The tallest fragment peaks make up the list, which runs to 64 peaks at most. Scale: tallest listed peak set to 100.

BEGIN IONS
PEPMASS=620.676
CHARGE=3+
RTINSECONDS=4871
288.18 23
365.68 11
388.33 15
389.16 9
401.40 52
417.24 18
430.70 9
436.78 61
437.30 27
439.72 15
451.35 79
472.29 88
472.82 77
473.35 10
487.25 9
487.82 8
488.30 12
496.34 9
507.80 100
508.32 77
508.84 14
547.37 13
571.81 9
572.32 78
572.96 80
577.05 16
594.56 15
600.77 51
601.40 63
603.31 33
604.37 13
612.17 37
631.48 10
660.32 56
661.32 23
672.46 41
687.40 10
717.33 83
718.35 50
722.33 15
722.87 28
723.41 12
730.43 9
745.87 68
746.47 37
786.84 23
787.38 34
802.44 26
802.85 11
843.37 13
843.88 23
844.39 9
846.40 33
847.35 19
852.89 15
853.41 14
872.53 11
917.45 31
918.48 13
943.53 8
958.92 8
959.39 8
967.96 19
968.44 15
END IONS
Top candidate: [+304.2071]-AAALVAAAAEGGDAELR
Match confidence: high, 90%
PTMs: a TMTpro tag on the N-terminus; Monoisotopic mass: 1859.0073 Da; Intensity explained: 44%; Cleavages seen: 12 of 16; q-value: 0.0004; Protein: Uncharacterized protein (KY5_4916c, A0A291QEM2); Residues: 50-66; Order not fixed by the main ion series: A1-L4
Annotated peaks:
- y(2), 288.18
- y(3), 417.24
- b(8)++, 472.29
- y(4), 488.30
- b(9)++, 507.80
- b(10)++, 572.32
- b(11)++, 600.77
- y(5), 603.31
- y(5) M+1, 604.37
- b(4), 631.48
- y(6), 660.32
- y(6) M+1, 661.32
- y(7), 717.33
- y(7) M+1, 718.35
- b(14)++, 722.87
- b(5), 730.43
- b(15)++, 787.38
- b(16)++, 843.37
- y(8), 846.40
- y(8) M+1, 847.35
- b(7), 872.53
- y(9), 917.45
- y(9) M+1, 918.48
- b(8), 943.53

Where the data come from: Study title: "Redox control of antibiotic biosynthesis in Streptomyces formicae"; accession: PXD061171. This sample is of Streptomyces formicae origin. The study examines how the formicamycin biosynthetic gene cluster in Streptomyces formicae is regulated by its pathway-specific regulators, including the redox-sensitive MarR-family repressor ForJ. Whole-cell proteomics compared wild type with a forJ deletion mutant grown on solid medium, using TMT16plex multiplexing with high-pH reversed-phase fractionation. Sample conditions: material: whole-cell biomass; medium: SFM agar; time: 5 days growth. Proteolysis: trypsin. Measured on Orbitrap Eclipse (CID). MS2 resolution: low (0.5 m/z tolerance).